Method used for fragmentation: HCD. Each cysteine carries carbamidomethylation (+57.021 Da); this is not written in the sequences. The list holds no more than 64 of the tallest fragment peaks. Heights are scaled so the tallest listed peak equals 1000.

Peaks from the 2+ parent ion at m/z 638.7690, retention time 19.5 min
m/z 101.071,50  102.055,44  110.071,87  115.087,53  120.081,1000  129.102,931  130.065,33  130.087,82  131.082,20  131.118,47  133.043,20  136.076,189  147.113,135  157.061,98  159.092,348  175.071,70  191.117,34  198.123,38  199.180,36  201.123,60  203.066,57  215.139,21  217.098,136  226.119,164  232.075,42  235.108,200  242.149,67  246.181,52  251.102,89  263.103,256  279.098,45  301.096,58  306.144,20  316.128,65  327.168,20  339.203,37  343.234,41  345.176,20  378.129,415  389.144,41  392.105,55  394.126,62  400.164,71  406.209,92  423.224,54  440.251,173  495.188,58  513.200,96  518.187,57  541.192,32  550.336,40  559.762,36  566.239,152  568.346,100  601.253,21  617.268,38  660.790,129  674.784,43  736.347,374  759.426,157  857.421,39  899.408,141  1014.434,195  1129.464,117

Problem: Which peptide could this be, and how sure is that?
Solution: FDDYVACCVK - secure

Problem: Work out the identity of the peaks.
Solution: y1 147.113; y2 246.181; y3 406.209; y4 566.239; y6 736.347; y7 899.408; y8 1014.434; y9 1129.464; b2 263.103; b3 378.129; b4 541.192; y1-H2O 129.102; y1-NH3 130.087; a2 235.108; a4 513.200; AC internal 232.075; DY-CO internal 251.102; DY internal 279.098; ACC internal 392.105; DDY internal 394.126; immonium F 120.081; immonium C(cam) 133.043; immonium Y 136.076

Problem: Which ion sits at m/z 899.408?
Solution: Peak m/z 899.408 -> y7: the last 7 residues (YVACCVK), charge 1+.

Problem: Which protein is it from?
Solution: Grancalcin (GCA, P28676), residues 175 to 184.

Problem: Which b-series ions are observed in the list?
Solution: b2, b3 and b4.

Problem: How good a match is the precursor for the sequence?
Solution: We calculate m/z 638.7705, so the error is -2.3 ppm.